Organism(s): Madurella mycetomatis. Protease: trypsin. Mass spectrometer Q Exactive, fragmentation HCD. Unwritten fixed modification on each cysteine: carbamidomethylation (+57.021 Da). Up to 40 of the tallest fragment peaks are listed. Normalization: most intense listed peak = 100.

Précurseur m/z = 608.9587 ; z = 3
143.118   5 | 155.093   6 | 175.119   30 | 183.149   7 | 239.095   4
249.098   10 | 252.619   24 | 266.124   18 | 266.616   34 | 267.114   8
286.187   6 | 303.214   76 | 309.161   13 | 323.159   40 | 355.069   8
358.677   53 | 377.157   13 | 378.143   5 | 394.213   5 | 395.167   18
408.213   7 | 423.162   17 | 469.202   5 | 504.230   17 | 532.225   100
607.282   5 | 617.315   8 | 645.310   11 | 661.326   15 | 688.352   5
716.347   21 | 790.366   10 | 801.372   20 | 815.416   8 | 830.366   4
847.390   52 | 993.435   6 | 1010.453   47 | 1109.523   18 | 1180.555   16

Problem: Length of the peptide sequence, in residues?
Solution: Peptide length = 15 residues.

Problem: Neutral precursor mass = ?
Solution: With 1.00728 as the proton mass, (m/z − 1.00728) × 3 = 1823.854 Da.

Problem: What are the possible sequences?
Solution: HQEHIAVYGEENDKR
Certainty: firm, 99%

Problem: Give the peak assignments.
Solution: 175.119 -> y1+, 303.214 -> y2+, 661.326 -> y5+, 790.366 -> y6+, 847.390 -> y7+, 1010.453 -> y8+, 1109.523 -> y9+, 1180.555 -> y10+, 266.124 -> b2+, 395.167 -> b3+, 532.225 -> b4+, 266.616 -> b4++, 645.310 -> b5+, 323.159 -> b5++, 716.347 -> b6+, 358.677 -> b6++, 815.416 -> b7+, 408.213 -> b7++, 286.187 -> y2-NH3+, 830.366 -> y7-NH3+, 993.435 -> y8-NH3+, 249.098 -> b2-NH3+, 377.157 -> b3-H2O+, 378.143 -> b3-NH3+, 504.230 -> a4+, 617.315 -> a5+, 688.352 -> a6+

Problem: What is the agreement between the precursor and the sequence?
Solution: m/z calculated: 608.9590. Resulting error: -0.4 ppm.

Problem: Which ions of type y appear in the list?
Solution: y1, y2, y5, y6, y7, y8, y9 and y10.

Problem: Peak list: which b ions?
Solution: b2, b3, b4, b5, b6 and b7.

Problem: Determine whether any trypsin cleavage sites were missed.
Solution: 1, C-terminal to K14.